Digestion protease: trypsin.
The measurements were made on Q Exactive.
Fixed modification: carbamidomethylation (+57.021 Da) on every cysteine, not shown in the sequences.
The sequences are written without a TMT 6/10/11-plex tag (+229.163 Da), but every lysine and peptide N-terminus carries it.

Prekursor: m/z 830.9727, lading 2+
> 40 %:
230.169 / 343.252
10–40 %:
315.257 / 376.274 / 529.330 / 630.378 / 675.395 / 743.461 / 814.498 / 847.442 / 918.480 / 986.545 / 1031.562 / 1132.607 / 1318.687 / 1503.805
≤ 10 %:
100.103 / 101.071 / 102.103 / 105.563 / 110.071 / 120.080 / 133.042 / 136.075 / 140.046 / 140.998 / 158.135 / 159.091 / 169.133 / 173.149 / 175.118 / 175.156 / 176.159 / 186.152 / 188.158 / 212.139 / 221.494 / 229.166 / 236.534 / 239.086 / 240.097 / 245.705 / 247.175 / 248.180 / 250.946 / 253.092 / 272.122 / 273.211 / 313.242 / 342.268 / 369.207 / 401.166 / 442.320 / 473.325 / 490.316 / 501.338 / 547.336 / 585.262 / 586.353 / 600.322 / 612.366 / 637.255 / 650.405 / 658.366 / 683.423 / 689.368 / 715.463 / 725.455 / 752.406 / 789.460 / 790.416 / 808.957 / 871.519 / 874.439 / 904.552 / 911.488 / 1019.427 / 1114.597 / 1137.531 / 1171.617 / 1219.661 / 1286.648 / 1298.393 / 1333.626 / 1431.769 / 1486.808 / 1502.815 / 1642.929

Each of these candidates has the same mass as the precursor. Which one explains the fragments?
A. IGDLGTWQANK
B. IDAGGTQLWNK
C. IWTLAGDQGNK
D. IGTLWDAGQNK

Final answer: C, IWTLAGDQGNK. Count of matched b and y ions: 5 for A, 5 for B, 19 for C and 7 for D.

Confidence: almost certain, 99%
Peak assignments: 101.071 immonium Q, 159.091 immonium W, 230.169 intact tag, 315.257 a1, 343.252 b1, 376.274 y1, 490.316 y2, 501.338 a2, 529.330 b2, 547.336 y3, 612.366 b3-H2O, 630.378 b3, 658.366 y4-NH3, 675.395 y4, 715.463 a4, 725.455 b4-H2O, 743.461 b4, 790.416 y5, 814.498 b5, 847.442 y6, 871.519 b6, 918.480 y7, 986.545 b7, 1031.562 y8, 1114.597 b8, 1132.607 y9, 1171.617 b9, 1318.687 y10